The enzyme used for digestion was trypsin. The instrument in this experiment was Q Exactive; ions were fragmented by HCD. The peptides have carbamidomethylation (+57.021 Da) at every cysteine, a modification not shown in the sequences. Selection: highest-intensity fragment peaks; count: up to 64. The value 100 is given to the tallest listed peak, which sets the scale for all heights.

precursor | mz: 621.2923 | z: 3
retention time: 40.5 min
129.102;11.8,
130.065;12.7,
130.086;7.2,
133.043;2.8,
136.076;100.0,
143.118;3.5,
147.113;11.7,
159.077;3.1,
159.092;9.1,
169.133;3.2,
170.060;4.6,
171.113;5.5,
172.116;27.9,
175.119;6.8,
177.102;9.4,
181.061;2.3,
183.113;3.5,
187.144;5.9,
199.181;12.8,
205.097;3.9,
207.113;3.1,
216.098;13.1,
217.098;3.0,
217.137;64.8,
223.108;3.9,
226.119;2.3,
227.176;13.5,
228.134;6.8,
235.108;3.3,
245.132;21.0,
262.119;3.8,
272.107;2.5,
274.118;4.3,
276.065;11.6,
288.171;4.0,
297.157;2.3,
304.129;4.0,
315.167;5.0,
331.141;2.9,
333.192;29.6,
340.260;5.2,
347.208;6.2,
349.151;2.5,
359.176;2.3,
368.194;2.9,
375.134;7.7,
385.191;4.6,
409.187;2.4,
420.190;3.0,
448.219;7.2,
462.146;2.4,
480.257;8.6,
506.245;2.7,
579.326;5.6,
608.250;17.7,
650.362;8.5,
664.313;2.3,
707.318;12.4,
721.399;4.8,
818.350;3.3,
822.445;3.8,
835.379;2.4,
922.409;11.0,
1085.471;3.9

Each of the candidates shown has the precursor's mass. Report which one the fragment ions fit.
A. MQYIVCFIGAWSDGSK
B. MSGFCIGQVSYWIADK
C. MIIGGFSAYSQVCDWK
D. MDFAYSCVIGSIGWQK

C, which is MIIGGFSAYSQVCDWK. In terms of matched b and y ions, the counts are 1 for A, 1 for B, 9 for C and 1 for D.

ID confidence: 99%
Ions assigned: 129.102 [y1-H2O] | 130.086 [y1-NH3] | 133.043 [Imm-C(cam)] | 136.076 [Imm-Y] | 143.118 [IG-CO internal] | 147.113 [y1] | 159.077 [SA internal] | 159.092 [Imm-W] | 171.113 [IG internal] | 177.102 [GF-CO internal] | 205.097 [GF internal] | 207.113 [FS-CO internal] | 216.098 [y3-NH3++] | 217.098 [FS-H2O internal] | 217.137 [a2] | 228.134 [QV internal] | 235.108 [FS internal] | 245.132 [b2] | 262.119 [GGF internal] | 276.065 [CD internal] | 297.157 [SQV-H2O internal] | 315.167 [SQV internal] | 333.192 [y2] | 349.151 [GGFS internal] | 375.134 [VCD internal] | 409.187 [y6-H2O++] | 448.219 [y3] | 462.146 [CDW internal] | 608.250 [y4] | 707.318 [y5] | 818.350 [y6-NH3] | 835.379 [y6] | 922.409 [y7] | 1085.471 [y8]
Apparently also in the isolation window: LLILGSGPAGYTAAVYAAR (3+, m/z 622.02): 175.119 [y1] | 227.176 [b2] | 340.260 [b3] | 480.257 [y4] | 579.326 [y5] | 650.362 [y6] | 721.399 [y7] | 822.445 [y8]